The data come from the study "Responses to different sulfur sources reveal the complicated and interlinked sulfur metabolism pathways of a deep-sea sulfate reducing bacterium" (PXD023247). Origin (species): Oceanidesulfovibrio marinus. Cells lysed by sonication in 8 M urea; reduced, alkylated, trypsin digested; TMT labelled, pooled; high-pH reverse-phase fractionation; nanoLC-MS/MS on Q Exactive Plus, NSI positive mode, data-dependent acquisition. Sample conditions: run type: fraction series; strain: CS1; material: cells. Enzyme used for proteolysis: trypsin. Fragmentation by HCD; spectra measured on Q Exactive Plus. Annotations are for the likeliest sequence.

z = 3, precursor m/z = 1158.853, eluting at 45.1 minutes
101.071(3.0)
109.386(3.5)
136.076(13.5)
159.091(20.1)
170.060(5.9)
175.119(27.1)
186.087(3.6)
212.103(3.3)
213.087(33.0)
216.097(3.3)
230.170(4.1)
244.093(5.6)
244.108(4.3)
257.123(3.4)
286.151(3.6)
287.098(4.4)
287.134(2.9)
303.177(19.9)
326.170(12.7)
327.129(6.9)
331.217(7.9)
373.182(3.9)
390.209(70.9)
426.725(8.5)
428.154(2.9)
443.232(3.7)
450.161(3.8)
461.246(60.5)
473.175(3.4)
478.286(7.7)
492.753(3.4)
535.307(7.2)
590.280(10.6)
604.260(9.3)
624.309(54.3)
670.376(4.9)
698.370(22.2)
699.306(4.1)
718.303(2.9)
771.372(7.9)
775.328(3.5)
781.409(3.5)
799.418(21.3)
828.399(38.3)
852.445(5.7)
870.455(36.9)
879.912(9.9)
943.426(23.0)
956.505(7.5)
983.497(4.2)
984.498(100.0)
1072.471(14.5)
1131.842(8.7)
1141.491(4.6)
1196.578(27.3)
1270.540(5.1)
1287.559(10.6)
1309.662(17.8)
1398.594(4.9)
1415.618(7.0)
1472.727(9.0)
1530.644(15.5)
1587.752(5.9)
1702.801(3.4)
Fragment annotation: [(175.119, "y1"), (303.177, "y2"), (390.209, "y3"), (461.246, "y4"), (624.309, "y5"), (771.372, "y6"), (828.399, "y7"), (943.426, "y8"), (1072.471, "y9"), (1287.559, "y11"), (1415.618, "y12"), (1530.644, "y13"), (331.217, "b1"), (478.286, "b2"), (535.307, "b3"), (698.370, "b4"), (799.418, "b5"), (870.455, "b6"), (984.498, "b7"), (1196.578, "b9"), (1309.662, "b10"), (1472.727, "b11"), (1587.752, "b12"), (286.151, "y2-NH3"), (373.182, "y3-NH3"), (443.232, "y4-H2O"), (1141.491, "y10-H2O"), (1270.540, "y11-NH3"), (1398.594, "y12-NH3"), (699.306, "y12-H2O^2+"), (781.409, "b5-H2O"), (852.445, "b6-H2O"), (670.376, "a4"), (956.505, "a7"), (186.087, "internal-AN"), (212.103, "internal-NP"), (213.087, "internal-PD"), (216.097, "internal-QS"), (244.093, "internal-DQ"), (244.108, "internal-GW"), (257.123, "internal-QQ"), (287.098, "internal-DNG"), (287.134, "internal-TAN"), (326.170, "internal-PDL"), (327.129, "internal-NPD"), (450.161, "internal-YDNG"), (473.175, "internal-DNGW"), (604.260, "internal-PDLYD"), (718.303, "internal-PDLYDN"), (101.071, "Q immonium"), (136.076, "Y immonium"), (159.091, "W immonium"), (230.170, "cleaved tag")]
Rank 1: [+229.1629]-TFGYTANPDLYDNGWDQQSEDGFYASQR
Certainty: 0.99
Chemical formula: C151[13C]4H213N38[15N]O53
Monoisotopic mass: 3473.5275 Da
Intensity explained: 93%
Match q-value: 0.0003
Source protein: Outer membrane homotrimeric porin (DQK91_00960, A0A6P1ZL49)
Neutral mass: 3473.537 Da
Cleavage: one end was not made by the enzyme
Order not fixed by the main ion series: P8-D9, N13-W15, Q18-S19